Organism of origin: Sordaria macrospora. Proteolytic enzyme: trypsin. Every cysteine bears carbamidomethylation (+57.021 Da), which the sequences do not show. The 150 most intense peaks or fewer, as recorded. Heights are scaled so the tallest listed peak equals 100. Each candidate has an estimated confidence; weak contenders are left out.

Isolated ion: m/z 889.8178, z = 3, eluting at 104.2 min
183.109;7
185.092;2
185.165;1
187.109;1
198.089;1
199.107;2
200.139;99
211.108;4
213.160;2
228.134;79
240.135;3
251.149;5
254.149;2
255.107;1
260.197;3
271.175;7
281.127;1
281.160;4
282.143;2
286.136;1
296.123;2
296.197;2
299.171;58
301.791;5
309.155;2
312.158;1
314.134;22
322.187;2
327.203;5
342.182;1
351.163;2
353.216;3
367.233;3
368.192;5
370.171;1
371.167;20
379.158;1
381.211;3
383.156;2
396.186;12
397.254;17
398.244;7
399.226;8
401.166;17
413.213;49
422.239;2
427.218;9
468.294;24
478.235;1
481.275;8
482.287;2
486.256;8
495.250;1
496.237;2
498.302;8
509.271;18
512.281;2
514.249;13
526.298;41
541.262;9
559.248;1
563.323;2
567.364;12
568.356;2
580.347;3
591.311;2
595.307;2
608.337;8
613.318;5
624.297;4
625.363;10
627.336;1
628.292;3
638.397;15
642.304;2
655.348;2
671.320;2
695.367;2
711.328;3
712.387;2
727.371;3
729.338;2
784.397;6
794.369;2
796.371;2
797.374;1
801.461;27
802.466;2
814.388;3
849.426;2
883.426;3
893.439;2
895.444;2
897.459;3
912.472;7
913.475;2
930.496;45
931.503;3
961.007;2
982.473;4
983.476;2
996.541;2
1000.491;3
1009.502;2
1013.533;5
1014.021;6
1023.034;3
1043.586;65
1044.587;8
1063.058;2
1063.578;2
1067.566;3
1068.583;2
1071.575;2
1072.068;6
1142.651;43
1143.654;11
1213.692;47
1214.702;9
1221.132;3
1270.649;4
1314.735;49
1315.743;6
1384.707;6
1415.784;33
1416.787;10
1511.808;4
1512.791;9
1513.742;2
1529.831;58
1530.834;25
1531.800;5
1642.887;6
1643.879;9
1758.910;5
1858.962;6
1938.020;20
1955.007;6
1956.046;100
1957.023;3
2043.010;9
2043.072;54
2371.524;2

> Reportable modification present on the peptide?
No, none.

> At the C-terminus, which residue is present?
Lysine, K.

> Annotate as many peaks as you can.
260.197 y2, 397.254 y3, 468.294 y4, 567.364 y5, 638.397 y6, 801.461 y7, 930.496 y8, 1043.586 y9, 1142.651 y10, 1213.692 y11, 1314.735 y12, 1415.784 y13, 1529.831 y14, 1956.046 y18, 2043.072 y19, 1071.575 y20²⁺, 228.134 b2, 299.171 b3, 413.213 b4, 526.298 b5, 625.363 b6, 712.387 b7, 563.323 y10-NH3²⁺, 1511.808 y14-H2O, 1512.791 y14-NH3, 1938.020 y18-H2O, 1013.533 y19-NH3²⁺, 1063.058 y20-NH3²⁺, 211.108 b2-NH3, 281.160 b3-H2O, 282.143 b3-NH3, 396.186 b4-NH3, 509.271 b5-NH3, 608.337 b6-NH3, 695.367 b7-NH3, 200.139 a2, 271.175 a3, 498.302 a5, 185.092 int. SP, 185.165 int. IV-CO, 187.109 int. VS, 199.107 int. PT, 213.160 int. IV, 251.149 int. HL, 296.123 int. PTD-H2O, 314.134 int. PTD, 322.187 int. AHL, 327.203 int. NIV, 401.166 int. SPTD, 427.218 int. PTDI, 541.262 int. PTDIN, 642.304 int. PTDINT, 802.466 y7 iso1, 931.503 y8 iso1, 1044.587 y9 iso1, 1143.654 y10 iso1, 1214.702 y11 iso1, 1315.743 y12 iso1, 1416.787 y13 iso1, 1530.834 y14 iso1

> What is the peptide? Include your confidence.
NIANIVSPTDINTTAVIEYAVAHLK
Confidence in the match: 0.99

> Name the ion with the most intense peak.
The ion y18 accounts for m/z 1956.046: the last 18 residues (PTDINTTAVIEYAVAHLK), charge 1+.

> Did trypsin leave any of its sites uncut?
Missed sites: 0.

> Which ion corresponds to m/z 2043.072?
m/z 2043.072 is labelled y19, which refers to the last 19 residues (SPTDINTTAVIEYAVAHLK), charge 1+.

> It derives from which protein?
Carbonic anhydrase (cas1, C1L335), residues 68 to 92.